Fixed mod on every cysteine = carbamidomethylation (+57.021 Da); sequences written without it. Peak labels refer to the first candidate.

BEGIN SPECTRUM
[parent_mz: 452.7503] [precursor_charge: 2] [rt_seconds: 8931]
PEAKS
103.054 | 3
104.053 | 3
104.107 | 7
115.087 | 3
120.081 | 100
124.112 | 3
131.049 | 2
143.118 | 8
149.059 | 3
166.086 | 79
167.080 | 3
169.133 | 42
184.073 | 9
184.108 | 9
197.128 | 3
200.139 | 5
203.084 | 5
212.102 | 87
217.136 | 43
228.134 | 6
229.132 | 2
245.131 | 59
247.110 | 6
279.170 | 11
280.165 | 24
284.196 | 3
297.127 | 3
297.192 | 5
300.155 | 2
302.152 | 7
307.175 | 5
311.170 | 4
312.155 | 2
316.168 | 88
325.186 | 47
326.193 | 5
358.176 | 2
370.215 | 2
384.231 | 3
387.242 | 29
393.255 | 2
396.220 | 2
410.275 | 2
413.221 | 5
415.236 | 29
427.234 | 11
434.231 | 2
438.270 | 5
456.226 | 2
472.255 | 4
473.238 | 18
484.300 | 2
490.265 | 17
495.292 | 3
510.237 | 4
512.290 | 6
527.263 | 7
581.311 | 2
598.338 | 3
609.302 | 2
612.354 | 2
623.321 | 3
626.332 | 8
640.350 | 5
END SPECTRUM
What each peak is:
104.053 → imm M
120.081 → imm F
166.086 → y1
169.133 → internal VP-CO
184.108 → internal PN-CO
197.128 → internal VP
200.139 → internal NL-CO
203.084 → internal MA
212.102 → internal PN
217.136 → a2
228.134 → internal NL
245.131 → b2
279.170 → y2
302.152 → internal MAV
311.170 → internal VPN
316.168 → b3
325.186 → internal PNL
387.242 → a4
415.236 → b4
472.255 → y4-H2O
473.238 → y4-NH3
490.265 → y4
512.290 → b5
598.338 → a6
609.302 → b6-NH3
626.332 → b6
Proposed sequence: LMAVPNLF, probability 99%
Modifications: none
Chemical formula: C43H69N9O10S
Calculated monoisotopic mass: 903.4888 Da
Explained intensity: 81%
Protein's organism: Homo sapiens

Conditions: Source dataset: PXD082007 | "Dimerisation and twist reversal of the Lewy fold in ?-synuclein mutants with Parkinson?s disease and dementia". This one is from Homo sapiens. Protease used: trypsin. Fragmented using HCD.